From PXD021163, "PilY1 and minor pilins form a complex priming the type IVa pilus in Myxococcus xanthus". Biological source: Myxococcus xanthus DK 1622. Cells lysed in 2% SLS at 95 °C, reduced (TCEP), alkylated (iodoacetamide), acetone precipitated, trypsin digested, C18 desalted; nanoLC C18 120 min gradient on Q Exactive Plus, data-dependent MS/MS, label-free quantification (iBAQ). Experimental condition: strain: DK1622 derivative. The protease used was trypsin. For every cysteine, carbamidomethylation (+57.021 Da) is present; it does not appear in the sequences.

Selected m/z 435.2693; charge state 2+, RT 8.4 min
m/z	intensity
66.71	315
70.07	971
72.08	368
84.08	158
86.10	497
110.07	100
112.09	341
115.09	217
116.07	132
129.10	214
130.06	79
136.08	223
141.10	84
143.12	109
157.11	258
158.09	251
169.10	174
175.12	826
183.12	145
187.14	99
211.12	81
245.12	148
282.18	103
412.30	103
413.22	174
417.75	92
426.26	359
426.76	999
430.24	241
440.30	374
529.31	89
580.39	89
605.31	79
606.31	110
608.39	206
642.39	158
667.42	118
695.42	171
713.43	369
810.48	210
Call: RALVPASR [very strong, 99%]
Modified residues: none | Calculated monoisotopic mass: 868.5243 Da | Explained intensity: 76% | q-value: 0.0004 | Organism: Myxococcus xanthus | Observed mass: 868.524 Da
Explained peaks: imm. P at 70.07 | imm. V at 72.08 | imm. L/I at 86.10 | imm. R-NH3 at 112.09 | internal PA-CO at 141.10 | y1-H2O at 157.11 | y1-NH3 at 158.09 | internal PA at 169.10 | y1 at 175.12 | b2-NH3 at 211.12 | y2-NH3 at 245.12 | a4 at 412.30 | y4-NH3 at 413.22 | p-H2O 2+ at 426.26 | p-NH3 2+ at 426.76 | y4 at 430.24 | b4 at 440.30 | y5 at 529.31 | a6 at 580.39 | b6 at 608.39 | y6 at 642.39 | a7 at 667.42 | b7 at 695.42 | y7 at 713.43